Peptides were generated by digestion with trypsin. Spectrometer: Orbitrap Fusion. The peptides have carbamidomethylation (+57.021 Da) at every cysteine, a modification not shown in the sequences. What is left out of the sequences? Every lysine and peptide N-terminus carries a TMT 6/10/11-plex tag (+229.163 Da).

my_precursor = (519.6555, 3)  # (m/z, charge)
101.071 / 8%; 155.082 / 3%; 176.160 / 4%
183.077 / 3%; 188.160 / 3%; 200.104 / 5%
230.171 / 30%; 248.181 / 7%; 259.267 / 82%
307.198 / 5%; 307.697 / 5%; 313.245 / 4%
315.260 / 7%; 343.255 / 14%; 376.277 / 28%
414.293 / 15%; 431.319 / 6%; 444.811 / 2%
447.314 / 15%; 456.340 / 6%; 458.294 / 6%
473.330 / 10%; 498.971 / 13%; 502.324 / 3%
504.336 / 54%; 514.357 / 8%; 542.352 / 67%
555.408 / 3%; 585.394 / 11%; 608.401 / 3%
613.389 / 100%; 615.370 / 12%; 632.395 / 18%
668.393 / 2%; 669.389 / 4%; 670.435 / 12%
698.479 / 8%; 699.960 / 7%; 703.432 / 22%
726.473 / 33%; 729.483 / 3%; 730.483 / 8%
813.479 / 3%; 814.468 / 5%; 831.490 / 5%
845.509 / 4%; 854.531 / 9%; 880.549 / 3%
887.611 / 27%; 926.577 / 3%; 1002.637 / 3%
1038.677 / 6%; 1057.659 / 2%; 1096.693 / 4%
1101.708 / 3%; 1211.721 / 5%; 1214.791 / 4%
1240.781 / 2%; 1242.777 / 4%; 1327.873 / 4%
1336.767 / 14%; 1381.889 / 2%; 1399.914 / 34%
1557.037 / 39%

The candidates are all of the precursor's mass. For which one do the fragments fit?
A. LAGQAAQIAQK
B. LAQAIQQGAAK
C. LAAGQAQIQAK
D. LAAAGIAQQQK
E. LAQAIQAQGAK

(E)
Match counts for b and y ions: 4 for A, 10 for B, 5 for C, 8 for D and 12 for E.

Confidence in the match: 0.99
Peak identities: imm(Q) (101.071) | AQ internal (200.104) | whole tag (230.171) | a1 (315.260) | b1 (343.255) | y1 (376.277) | b2 (414.293) | y2 (447.314) | y3 (504.336) | a3 (514.357) | b3 (542.352) | a4 (585.394) | b4 (613.389) | y4-NH3 (615.370) | y4 (632.395) | a5 (698.479) | y5 (703.432) | b5 (726.473) | y6-NH3 (814.468) | y6 (831.490) | b6 (854.531)